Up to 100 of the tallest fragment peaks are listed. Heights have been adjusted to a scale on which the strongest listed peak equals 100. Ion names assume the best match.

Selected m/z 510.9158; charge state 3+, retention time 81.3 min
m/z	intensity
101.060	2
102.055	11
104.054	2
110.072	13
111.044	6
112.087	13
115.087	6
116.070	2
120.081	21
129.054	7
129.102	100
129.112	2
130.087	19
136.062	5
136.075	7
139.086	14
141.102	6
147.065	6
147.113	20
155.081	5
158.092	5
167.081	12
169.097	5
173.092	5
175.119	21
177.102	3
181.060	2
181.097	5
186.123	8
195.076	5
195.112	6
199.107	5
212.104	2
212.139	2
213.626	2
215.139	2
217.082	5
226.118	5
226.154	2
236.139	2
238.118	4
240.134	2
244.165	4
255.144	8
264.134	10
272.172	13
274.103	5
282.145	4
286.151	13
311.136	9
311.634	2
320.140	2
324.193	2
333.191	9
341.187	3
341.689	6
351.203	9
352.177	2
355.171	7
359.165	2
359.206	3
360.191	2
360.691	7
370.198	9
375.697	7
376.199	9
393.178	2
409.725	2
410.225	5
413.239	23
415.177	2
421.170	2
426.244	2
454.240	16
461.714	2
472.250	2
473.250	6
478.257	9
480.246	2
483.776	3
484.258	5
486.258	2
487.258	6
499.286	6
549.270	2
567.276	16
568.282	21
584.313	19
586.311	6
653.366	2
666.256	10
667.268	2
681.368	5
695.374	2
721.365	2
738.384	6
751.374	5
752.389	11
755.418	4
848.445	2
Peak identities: 147.113 y1 +K, 351.203 y3 +GF, 480.246 y4 +E, 567.276 y5 +S, 695.374 y6 +K, 752.389 y7 +G, 286.151 b2 +RE, 666.256 b5 +S[+79.9663]VN, 129.102 y1-H2O, 130.087 y1-NH3, 333.191 y3-H2O, 549.270 y5-H2O, 848.445 y8-NH3, 355.171 b3-H3PO4, 454.240 b4-H3PO4, 568.282 b5-H3PO4, 681.368 b6-H3PO4, 341.187 b6-H3PO4^2+, 738.384 b7-H3PO4, 129.112 a1, 478.257 parent-H3PO4^3+, 274.103 internal SEG, 421.170 internal SEGF, 102.055 imm(E), 112.087 imm(R-NH3), 120.081 imm(F)
Shortlist:
1) RES[+79.9663]VNLGKSEGFK - high
PTMs: phosphorylation on S3 | Precursor mass error: +1.1 ppm | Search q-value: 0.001 | Protein: Proliferation marker protein Ki-67 (MKI67, P46013) | Protein positions: 372-384 | Observed mass: 1529.726 Da

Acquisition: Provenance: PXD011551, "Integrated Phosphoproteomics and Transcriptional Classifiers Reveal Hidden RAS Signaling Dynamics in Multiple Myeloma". Source species: Homo sapiens. Experimental condition: health: multiple myeloma; strain: AMO-1; extract: phosphopeptide enrichment (Fe3+-IMAC). Protein cleavage by trypsin. MS2 spectra: HCD, acquired on Q Exactive Plus.